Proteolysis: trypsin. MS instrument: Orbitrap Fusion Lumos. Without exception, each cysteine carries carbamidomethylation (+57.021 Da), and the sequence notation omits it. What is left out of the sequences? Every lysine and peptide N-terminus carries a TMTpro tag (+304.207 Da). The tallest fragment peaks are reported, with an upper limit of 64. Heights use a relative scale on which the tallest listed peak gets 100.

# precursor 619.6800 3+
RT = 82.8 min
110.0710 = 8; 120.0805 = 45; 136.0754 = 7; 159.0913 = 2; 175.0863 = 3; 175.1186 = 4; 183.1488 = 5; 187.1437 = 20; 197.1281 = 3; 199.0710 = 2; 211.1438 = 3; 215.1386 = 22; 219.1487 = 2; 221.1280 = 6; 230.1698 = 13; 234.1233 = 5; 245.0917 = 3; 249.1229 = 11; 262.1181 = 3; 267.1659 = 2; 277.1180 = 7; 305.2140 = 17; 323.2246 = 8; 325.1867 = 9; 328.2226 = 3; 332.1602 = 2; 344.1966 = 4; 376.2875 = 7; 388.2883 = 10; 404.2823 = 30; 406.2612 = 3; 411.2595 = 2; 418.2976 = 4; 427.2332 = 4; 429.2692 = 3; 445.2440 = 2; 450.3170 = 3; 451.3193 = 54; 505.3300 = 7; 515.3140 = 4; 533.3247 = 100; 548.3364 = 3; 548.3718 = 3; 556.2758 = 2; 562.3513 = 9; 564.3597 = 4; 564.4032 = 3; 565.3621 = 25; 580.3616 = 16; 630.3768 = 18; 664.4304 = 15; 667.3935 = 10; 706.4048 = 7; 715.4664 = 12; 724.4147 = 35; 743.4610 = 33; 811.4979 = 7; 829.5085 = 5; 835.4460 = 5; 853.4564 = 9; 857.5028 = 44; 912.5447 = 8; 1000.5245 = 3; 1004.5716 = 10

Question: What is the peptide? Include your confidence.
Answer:
* VEPLNFEGSEK [very strong]

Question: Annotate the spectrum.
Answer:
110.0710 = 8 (unassigned); 120.0805 = 45 (F immonium); 136.0754 = 7 (unassigned); 159.0913 = 2 (unassigned); 175.0863 = 3 (unassigned); 175.1186 = 4 (unassigned); 183.1488 = 5 (int. PL-CO); 187.1437 = 20 (unassigned); 197.1281 = 3 (unassigned); 199.0710 = 2 (unassigned); 211.1438 = 3 (int. PL); 215.1386 = 22 (unassigned); 219.1487 = 2 (unassigned); 221.1280 = 6 (unassigned); 230.1698 = 13 (unassigned); 234.1233 = 5 (int. NF-CO); 245.0917 = 3 (unassigned); 249.1229 = 11 (int. FE-CO); 262.1181 = 3 (int. NF); 267.1659 = 2 (unassigned); 277.1180 = 7 (int. FE); 305.2140 = 17 (intact tag); 323.2246 = 8 (unassigned); 325.1867 = 9 (int. PLN); 328.2226 = 3 (unassigned); 332.1602 = 2 (unassigned); 344.1966 = 4 (unassigned); 376.2875 = 7 (a1); 388.2883 = 10 (unassigned); 404.2823 = 30 (b1); 406.2612 = 3 (unassigned); 411.2595 = 2 (unassigned); 418.2976 = 4 (unassigned); 427.2332 = 4 (y5++); 429.2692 = 3 (unassigned); 445.2440 = 2 (unassigned); 450.3170 = 3 (unassigned); 451.3193 = 54 (y1); 505.3300 = 7 (a2); 515.3140 = 4 (b2-H2O); 533.3247 = 100 (b2); 548.3364 = 3 (unassigned); 548.3718 = 3 (unassigned); 556.2758 = 2 (unassigned); 562.3513 = 9 (y2-H2O); 564.3597 = 4 (unassigned); 564.4032 = 3 (unassigned); 565.3621 = 25 (unassigned); 580.3616 = 16 (y2); 630.3768 = 18 (b3); 664.4304 = 15 (unassigned); 667.3935 = 10 (y3); 706.4048 = 7 (y4-H2O); 715.4664 = 12 (a4); 724.4147 = 35 (y4); 743.4610 = 33 (b4); 811.4979 = 7 (unassigned); 829.5085 = 5 (a5); 835.4460 = 5 (y5-H2O); 853.4564 = 9 (y5); 857.5028 = 44 (b5); 912.5447 = 8 (unassigned); 1000.5245 = 3 (y6); 1004.5716 = 10 (b6)

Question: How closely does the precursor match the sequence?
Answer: With a calculated m/z of 619.6798, the error comes to +0.3 ppm.

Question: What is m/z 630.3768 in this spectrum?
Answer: The ion observed at m/z 630.3768 is b3. It represents the first 3 residues (VEP), charge 1+.

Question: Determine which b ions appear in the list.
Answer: b1, b2, b3, b4, b5 and b6.

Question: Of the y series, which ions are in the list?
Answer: y1, y2, y3, y4, y5 and y6.